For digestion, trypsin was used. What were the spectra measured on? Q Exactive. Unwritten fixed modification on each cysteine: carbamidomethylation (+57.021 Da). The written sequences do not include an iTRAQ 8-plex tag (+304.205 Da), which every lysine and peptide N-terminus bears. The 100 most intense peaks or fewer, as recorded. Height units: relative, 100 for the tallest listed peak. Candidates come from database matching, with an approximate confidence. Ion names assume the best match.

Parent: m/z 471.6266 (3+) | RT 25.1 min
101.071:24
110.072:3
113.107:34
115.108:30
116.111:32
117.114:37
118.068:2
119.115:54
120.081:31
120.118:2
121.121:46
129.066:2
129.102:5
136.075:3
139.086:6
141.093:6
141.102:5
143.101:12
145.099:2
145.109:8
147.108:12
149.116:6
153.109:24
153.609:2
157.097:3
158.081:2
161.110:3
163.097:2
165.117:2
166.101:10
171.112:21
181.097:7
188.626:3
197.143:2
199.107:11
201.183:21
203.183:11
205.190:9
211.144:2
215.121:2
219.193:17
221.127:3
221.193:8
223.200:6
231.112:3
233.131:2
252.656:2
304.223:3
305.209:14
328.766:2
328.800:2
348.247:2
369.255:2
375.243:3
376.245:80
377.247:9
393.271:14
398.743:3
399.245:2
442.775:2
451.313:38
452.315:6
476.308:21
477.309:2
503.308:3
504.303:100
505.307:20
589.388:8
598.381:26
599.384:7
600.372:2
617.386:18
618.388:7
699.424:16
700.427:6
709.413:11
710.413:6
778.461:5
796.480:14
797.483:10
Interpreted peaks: 101.071: immonium Q, 113.107: reporter, 115.108: reporter, 116.111: reporter, 117.114: reporter, 119.115: reporter, 120.118: reporter, 121.121: reporter, 171.112: int PT-CO, 181.097: int PT-H2O, 199.107: int PT, 211.144: int LP, 305.209: whole tag, 348.247: a1+, 376.245: b1+, 377.247: b1+ M+1, 398.743: y4++, 399.245: y4++ M+1, 451.313: y1+, 452.315: y1+ M+1, 476.308: a2+, 477.309: a2+ M+1, 504.303: b2+, 505.307: b2+ M+1, 589.388: a3+, 598.381: y2+, 599.384: y2+ M+1, 617.386: b3+, 618.388: b3+ M+1, 699.424: y3+, 700.427: y3+ M+1, 778.461: y4-H2O+, 796.480: y4+, 797.483: y4+ M+1
Leading candidate: AQLPTFK
Match confidence: 0.99
Calculated mass: 1411.8649 Da
Precursor mass error: -4.9 ppm
Share of listed intensity explained: 71%
Bonds covered: 6 of 6
Measured neutral mass: 1411.858 Da
Order not shown by the fragments: none